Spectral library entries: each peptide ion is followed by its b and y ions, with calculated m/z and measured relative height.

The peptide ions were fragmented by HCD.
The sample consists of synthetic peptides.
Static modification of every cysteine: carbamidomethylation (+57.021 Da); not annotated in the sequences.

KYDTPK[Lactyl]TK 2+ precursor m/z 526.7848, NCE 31
<pre>
(147.113,344) <y1>
(248.160,264) <y2>
(292.166,60) <b2>
(381.206,12) <y6^2+>
(407.193,156) <b3>
(448.277,88) <y3>
(453.732,46) <b7^2+>
(462.737,66) <y7^2+>
(508.240,181) <b4>
(545.329,564) <y4>
(646.377,641) <y5>
(761.404,791) <y6>
(805.409,48) <b6>
(906.457,65) <b7>
(924.467,999) <y7>
</pre>

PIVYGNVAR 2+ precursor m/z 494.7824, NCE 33
<pre>
(175.119,217) <y1>
(211.144,476) <b2>
(246.156,107) <y2>
(310.213,103) <b3>
(345.224,12) <y3>
(459.267,19) <y4>
(516.289,216) <y5>
(679.352,597) <y6>
(778.421,999) <y7>
(891.505,252) <y8>
</pre>

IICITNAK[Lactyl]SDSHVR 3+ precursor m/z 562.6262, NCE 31
<pre>
(175.119,348) <y1>
(206.127,12) <y3^2+>
(227.175,492) <b2>
(249.643,52) <y4^2+>
(274.187,185) <y2>
(307.156,36) <y5^2+>
(350.672,62) <y6^2+>
(411.246,103) <y3>
(450.730,86) <y7^2+>
(486.249,177) <y8^2+>
(498.278,352) <y4>
(543.270,288) <y9^2+>
(593.794,544) <y10^2+>
(594.800,8) <b10^2+>
(613.305,229) <y5>
(650.336,175) <y11^2+>
(700.337,999) <y6>
(706.846,42) <b12^2+>
(786.418,8) <b7>
(900.453,581) <y7>
(971.490,352) <y8>
(1085.533,361) <y9>
(1186.581,595) <y10>
(1188.593,3) <b10>
(1299.665,56) <y11>
</pre>

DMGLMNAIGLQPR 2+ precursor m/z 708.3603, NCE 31
<pre>
(175.119,387) <y1>
(247.075,268) <b2>
(272.172,645) <y2>
(304.096,999) <b3>
(342.214,36) <y6^2+>
(400.230,295) <y3>
(417.180,371) <b4>
(500.274,6) <y9^2+>
(513.314,124) <y4>
(548.221,24) <b5>
(570.336,972) <y5>
(662.264,16) <b6>
(683.420,701) <y6>
(733.301,105) <b7>
(754.457,347) <y7>
(868.500,548) <y8>
(999.540,583) <y9>
(1112.625,43) <y10>
(1144.549,64) <b11>
(1169.646,90) <y11>
</pre>

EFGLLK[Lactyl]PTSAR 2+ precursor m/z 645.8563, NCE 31
<pre>
(175.119,431) <y1>
(246.156,174) <y2>
(266.148,49) <y5^2+>
(277.118,55) <b2>
(333.188,63) <y3>
(334.140,146) <b3>
(366.206,38) <y6^2+>
(434.236,45) <y4>
(447.224,44) <b4>
(531.289,999) <y5>
(581.335,39) <y10^2+>
(731.405,434) <y6>
(844.489,324) <y7>
(857.477,12) <b7>
(957.573,36) <y8>
(1014.594,112) <y9>
(1045.556,22) <b9>
(1161.663,14) <y10>
</pre>

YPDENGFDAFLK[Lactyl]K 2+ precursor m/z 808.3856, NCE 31
<pre>
(147.113,999) <y1>
(261.123,227) <b2>
(347.229,696) <y2>
(376.150,159) <b3>
(460.313,208) <y3>
(505.193,206) <b4>
(607.381,235) <y4>
(619.236,159) <b5>
(676.257,32) <b6>
(678.328,153) <y11^2+>
(678.419,185) <y5>
(726.854,503) <y12^2+>
(793.445,192) <y6>
(938.353,34) <b8>
(940.514,103) <y7>
(997.535,226) <y8>
(1009.390,117) <b9>
(1111.578,224) <y9>
(1240.621,73) <y10>
(1269.542,118) <b11>
(1355.648,286) <y11>
(1452.701,16) <y12>
</pre>